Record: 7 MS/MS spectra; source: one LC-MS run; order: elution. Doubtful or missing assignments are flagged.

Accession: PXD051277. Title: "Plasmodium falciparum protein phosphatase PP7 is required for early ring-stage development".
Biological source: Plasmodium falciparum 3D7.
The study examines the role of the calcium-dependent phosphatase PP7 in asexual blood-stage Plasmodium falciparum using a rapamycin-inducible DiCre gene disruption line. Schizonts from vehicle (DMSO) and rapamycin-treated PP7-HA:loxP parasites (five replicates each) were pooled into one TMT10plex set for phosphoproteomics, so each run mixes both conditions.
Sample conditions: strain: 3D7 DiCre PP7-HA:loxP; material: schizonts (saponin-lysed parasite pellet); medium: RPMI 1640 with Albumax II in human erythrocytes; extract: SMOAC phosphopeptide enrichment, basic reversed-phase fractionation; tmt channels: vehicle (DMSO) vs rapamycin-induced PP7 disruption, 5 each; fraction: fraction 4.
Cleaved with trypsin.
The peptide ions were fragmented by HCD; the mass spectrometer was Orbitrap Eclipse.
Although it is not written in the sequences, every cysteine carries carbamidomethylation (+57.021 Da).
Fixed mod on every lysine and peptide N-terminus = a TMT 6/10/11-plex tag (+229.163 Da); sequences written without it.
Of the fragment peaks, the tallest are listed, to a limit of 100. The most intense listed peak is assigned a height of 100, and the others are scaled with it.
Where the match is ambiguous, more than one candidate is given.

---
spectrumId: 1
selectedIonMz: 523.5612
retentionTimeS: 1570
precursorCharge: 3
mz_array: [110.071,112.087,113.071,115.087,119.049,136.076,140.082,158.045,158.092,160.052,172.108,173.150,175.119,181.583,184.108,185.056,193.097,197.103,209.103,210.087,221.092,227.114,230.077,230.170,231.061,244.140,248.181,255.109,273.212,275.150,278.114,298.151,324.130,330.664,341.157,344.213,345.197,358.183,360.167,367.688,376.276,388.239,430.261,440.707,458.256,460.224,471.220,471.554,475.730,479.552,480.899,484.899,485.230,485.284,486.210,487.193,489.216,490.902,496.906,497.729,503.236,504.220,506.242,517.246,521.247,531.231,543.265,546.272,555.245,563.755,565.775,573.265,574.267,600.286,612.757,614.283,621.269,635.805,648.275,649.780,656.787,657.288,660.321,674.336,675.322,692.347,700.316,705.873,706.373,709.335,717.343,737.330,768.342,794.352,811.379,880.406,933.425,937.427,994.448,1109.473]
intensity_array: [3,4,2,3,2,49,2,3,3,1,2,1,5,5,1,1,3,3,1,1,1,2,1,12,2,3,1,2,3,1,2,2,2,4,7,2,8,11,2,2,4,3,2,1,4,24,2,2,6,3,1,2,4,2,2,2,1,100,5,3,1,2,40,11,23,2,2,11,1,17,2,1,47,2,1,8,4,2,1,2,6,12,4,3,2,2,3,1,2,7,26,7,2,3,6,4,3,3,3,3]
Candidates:
1. DDGGYGRYNS(ph)R 0.99
Modifications: phosphorylation on S10 | Error: -0.1 ppm | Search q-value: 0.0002 | Protein: Serine/arginine-rich splicing factor 1 (PF3D7_0517300, Q8I3T5) | Residues: 192-202
Identified fragments: imm R-NH3 (112.087) | imm Y (136.076) | y1-NH3 (158.092) | y1 (175.119) | GY-CO internal (193.097) | GY internal (221.092) | DGG internal (230.077) | intact tag (230.170) | y2-H3PO4 (244.140) | YN internal (278.114) | b1 (345.197) | y3-H3PO4 (358.183) | y6-H3PO4^2+ (367.688) | b2 (460.224) | b7^2+ (475.730) | precursor-H3PO4^3+ (490.902) | y9-H3PO4^2+ (506.242) | b3 (517.246) | y4-H3PO4 (521.247) | a4 (546.272) | y10-H3PO4^2+ (563.755) | b4 (574.267) | b9^2+ (614.283) | a5 (709.335) | b5 (737.330) | b6 (794.352) | b7-NH3 (933.425)

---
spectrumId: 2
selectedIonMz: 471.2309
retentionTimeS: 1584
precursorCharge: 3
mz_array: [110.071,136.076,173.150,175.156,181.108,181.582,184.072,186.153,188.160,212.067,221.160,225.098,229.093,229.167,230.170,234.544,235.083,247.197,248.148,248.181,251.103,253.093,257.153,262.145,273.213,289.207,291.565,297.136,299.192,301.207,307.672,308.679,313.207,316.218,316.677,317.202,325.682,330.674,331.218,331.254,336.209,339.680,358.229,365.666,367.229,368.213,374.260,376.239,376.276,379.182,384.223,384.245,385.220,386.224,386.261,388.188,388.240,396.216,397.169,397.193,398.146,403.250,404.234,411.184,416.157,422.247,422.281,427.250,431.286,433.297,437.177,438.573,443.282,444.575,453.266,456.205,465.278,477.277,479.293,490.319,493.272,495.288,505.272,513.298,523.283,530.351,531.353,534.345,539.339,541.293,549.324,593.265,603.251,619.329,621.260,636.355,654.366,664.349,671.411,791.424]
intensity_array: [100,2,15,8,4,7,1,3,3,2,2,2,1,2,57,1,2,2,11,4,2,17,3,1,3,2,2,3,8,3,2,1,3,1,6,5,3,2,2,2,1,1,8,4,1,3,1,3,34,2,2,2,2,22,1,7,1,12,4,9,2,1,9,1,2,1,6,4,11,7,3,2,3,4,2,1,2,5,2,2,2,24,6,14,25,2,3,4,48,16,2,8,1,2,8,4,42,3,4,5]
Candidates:
1. S(ph)SHHDYK 0.50
2. SS(ph)HHDYK 0.45
Protein: Uncharacterized protein (PF3D7_1344700, A0A5K1K8X4) | Residues: 1195-1201
Identified fragments (first sequence): imm H (110.071) | imm Y (136.076) | SH internal (225.098) | intact tag (230.170) | HD internal (253.093) | b3-H3PO4^2+ (262.145) | b4-H3PO4^2+ (330.674) | y1 (376.276) | b2-H3PO4 (386.224) | b5-H3PO4^2+ (388.188) | y4^2+ (396.216) | b1 (397.169) | HDY internal (416.157) | b5^2+ (437.177) | precursor-H3PO4^3+ (438.573) | a2 (456.205) | b3-H3PO4 (523.283) | y2 (539.339) | a3 (593.265) | b3-H2O (603.251) | b3 (621.260) | y3-H2O (636.355) | y3 (654.366) | y4 (791.424)

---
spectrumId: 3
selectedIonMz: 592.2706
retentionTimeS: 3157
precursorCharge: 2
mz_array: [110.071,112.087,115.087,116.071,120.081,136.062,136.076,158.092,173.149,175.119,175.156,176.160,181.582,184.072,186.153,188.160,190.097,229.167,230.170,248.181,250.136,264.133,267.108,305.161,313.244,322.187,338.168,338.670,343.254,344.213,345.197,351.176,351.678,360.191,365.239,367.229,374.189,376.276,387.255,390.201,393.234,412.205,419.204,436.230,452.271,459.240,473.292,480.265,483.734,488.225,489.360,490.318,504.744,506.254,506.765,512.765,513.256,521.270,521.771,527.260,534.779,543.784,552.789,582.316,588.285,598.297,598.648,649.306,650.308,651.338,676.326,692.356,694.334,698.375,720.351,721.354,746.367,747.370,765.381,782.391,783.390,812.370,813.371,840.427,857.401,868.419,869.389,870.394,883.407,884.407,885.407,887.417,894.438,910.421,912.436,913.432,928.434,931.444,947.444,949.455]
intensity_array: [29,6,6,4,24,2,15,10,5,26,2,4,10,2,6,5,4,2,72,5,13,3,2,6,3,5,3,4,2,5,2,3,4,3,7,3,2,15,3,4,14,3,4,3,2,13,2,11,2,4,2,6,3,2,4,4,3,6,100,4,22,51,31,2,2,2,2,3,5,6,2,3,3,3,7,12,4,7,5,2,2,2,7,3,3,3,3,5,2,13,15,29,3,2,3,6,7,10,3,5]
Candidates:
1. YST(ph)SNFR 0.50
2. YSTS(ph)NFR 0.45
Protein: t-SNARE coiled-coil homology domain-containing protein (PF3D7_1427300, Q8ILJ1) | Residues: 310-316
Identified fragments (first sequence): imm R-NH3 (112.087) | imm F (120.081) | imm Y (136.076) | y1-NH3 (158.092) | y1 (175.119) | intact tag (230.170) | y2-NH3 (305.161) | y2 (322.187) | a1 (365.239) | b1 (393.234) | y3-NH3 (419.204) | y3 (436.230) | a2 (452.271) | b2 (480.265)

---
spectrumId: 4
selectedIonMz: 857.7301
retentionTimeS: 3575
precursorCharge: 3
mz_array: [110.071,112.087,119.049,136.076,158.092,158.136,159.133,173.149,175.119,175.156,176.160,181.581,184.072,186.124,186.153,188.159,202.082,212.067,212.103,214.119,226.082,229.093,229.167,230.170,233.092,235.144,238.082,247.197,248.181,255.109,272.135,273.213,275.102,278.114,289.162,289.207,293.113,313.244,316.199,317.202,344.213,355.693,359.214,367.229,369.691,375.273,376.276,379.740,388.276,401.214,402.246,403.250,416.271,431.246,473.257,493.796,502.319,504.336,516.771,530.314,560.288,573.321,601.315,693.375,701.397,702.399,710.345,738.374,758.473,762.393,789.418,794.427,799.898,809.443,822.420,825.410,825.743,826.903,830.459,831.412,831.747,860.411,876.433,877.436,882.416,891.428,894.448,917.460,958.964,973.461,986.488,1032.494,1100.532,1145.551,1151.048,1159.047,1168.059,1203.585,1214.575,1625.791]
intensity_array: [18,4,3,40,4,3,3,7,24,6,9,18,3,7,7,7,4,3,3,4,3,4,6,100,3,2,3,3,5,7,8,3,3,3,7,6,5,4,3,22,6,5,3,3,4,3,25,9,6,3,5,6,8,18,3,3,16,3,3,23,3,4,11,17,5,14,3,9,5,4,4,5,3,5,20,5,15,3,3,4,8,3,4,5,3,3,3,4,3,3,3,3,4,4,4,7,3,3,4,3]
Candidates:
1. SNVYEYNNVERNS(ph)YQINR 0.95
Modifications: phosphorylation on S13 | Error: -2.7 ppm | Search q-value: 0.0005 | Protein: VPS13 domain-containing protein, putative (PF3D7_1346400, C0H5H6) | Residues: 2590-2607
Identified fragments: imm R-NH3 (112.087) | imm Y (136.076) | y1-NH3 (158.092) | y1 (175.119) | intact tag (230.170) | y2-NH3 (272.135) | y2 (289.162) | a1 (289.207) | b1 (317.202) | y3 (402.246) | a2 (403.250) | b2 (431.246) | a3 (502.319) | y8-H3PO4^2+ (516.771) | b3 (530.314) | b4 (693.375) | y6-H3PO4 (762.393) | a5 (794.427) | b5 (822.420) | y7-H3PO4 (876.433) | y7-H3PO4 isotope (877.436)

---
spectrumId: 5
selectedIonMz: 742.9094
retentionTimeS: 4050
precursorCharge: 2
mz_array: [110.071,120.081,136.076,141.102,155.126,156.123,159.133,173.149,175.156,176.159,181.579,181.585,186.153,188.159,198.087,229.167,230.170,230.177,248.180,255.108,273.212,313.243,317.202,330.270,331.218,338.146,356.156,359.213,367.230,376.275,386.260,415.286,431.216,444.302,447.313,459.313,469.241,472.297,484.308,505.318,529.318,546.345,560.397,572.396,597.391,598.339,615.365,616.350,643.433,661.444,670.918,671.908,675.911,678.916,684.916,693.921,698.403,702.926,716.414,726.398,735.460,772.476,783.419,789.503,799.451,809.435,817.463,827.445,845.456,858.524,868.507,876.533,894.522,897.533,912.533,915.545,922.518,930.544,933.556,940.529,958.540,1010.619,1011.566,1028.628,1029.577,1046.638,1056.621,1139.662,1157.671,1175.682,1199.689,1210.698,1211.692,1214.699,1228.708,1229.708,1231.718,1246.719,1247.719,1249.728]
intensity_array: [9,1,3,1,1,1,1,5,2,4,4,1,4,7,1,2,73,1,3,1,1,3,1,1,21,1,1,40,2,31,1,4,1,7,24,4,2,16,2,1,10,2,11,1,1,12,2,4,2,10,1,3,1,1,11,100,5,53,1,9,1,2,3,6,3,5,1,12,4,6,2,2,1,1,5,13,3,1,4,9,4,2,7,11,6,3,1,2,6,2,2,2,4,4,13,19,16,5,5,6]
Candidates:
1. ELGS(ph)QTIAK 0.98
Modifications: phosphorylation on S4 | Error: -0.7 ppm | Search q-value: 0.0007 | Protein: Tetratricopeptide repeat protein, putative (PF3D7_1205600, Q8I5Y9) | Residues: 276-284
Identified fragments: intact tag (230.170) | a1 (331.218) | b1 (359.213) | y1 (376.275) | a2 (444.302) | y2 (447.313) | b2 (472.297) | b3 (529.318) | y3 (560.397) | b4-H3PO4 (598.339) | y4-H2O (643.433) | y4 (661.444) | precursor-H3PO4^2+ (693.921) | b5-H3PO4 (726.398) | y5-NH3 (772.476) | y5 (789.503) | b6-H3PO4 (827.445) | y6-H3PO4 (858.524) | y7-H3PO4 (915.545) | b7-H3PO4 (940.529) | b8-H3PO4 (1011.566) | y8-H3PO4 (1028.628)

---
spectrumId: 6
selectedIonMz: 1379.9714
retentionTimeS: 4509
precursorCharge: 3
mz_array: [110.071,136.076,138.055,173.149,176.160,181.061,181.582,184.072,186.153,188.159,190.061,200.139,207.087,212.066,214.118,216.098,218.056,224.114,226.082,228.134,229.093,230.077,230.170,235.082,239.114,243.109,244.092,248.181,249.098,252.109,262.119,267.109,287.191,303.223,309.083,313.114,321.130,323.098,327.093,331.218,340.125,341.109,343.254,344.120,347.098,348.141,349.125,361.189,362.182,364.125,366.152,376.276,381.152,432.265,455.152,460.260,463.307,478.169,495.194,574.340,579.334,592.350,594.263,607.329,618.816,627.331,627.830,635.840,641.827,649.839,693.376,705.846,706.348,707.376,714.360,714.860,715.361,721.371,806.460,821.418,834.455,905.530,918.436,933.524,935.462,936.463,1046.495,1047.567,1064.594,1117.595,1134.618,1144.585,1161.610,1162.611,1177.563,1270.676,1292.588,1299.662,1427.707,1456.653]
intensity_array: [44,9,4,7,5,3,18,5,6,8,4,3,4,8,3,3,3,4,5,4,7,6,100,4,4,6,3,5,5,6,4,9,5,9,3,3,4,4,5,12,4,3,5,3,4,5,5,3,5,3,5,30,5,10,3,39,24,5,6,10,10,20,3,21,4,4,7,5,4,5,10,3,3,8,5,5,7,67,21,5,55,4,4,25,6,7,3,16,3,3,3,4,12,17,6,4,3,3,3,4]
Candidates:
1. TEFNLVNNHEINTDQNDNNQVYDNQNNDESK 0.99
Modifications: only the fixed ones | Error: -0.6 ppm | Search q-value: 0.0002 | Protein: Zinc finger protein, putative (PF3D7_1433400, Q8ILC9) | Residues: 5184-5214
Identified fragments: imm H (110.071) | imm Y (136.076) | NL-CO internal (200.139) | VN internal (214.118) | NT internal (216.098) | NH-CO internal (224.114) | NL internal (228.134) | NN internal (229.093) | ND internal (230.077) | intact tag (230.170) | HE-CO internal (239.114) | QN internal (243.109) | DQ internal (244.092) | HE-H2O internal (249.098) | NH internal (252.109) | FN internal (262.119) | HE internal (267.109) | a1 (303.223) | b1 (331.218) | NDN internal (344.120) | NNH internal (366.152) | y1 (376.276) | NHE internal (381.152) | a2 (432.265) | b2 (460.260) | y2 (463.307) | NNHE internal (495.194) | y3-H2O (574.340) | a3 (579.334) | y3 (592.350) | b3 (607.329) | b9^2+ (649.839) | a4 (693.376) | b10-NH3^2+ (705.846) | b10-NH3^2+ isotope (706.348) | y4 (707.376) | b10^2+ (714.360) | b10^2+ isotope (714.860) | b10^2+ 2nd isotope (715.361) | b4 (721.371) | a5 (806.460) | y5 (821.418) | b5 (834.455) | a6 (905.530) | y6-NH3 (918.436) | b6 (933.524) | y6 (935.462) | y7-NH3 (1046.495) | b7 (1047.567) | b8-NH3 (1144.585) | b8 (1161.610) | b8 isotope (1162.611) | y8 (1177.563) | y9 (1292.588) | b10 (1427.707)

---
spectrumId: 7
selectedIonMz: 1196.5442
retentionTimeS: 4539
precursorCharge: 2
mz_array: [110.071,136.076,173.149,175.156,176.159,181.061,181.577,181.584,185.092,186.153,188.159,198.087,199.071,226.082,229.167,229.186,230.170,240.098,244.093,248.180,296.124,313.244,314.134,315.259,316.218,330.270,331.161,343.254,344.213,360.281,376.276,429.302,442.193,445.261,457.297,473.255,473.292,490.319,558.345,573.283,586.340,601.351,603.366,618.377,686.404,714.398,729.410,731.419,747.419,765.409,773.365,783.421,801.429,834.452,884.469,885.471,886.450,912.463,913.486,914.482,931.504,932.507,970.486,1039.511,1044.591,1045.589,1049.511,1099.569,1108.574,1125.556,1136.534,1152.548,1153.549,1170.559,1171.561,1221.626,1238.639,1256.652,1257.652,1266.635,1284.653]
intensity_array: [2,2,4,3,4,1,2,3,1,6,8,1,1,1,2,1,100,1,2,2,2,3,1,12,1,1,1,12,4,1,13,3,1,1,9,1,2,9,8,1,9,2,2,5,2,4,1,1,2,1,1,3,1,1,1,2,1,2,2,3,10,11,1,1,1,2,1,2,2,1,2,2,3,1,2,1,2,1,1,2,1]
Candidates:
1. INEQS(ph)EGS(ph)NLPSEQNK 0.99
Modifications: phosphorylation on S5 and phosphorylation on S8 | Error: -1.0 ppm | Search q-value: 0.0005 | Protein: Regulator of chromosome condensation, putative (PF3D7_0711500, C0H4M6) | Residues: 573-588
Identified fragments: intact tag (230.170) | PSE-H2O internal (296.124) | PSE internal (314.134) | a1 (315.259) | b1 (343.254) | y1 (376.276) | a2 (429.302) | PSEQ internal (442.193) | b2 (457.297) | y2-NH3 (473.292) | y2 (490.319) | a3 (558.345) | b3 (586.340) | y3-NH3 (601.351) | y3 (618.377) | a4 (686.404) | b4 (714.398) | y4-H2O (729.410) | y4 (747.419) | b5-H3PO4 (783.421) | y5 (834.452) | b6-H3PO4 (912.463) | y6-H2O (913.486) | y6-NH3 (914.482) | y6 (931.504) | y6 isotope (932.507) | y7 (1044.591)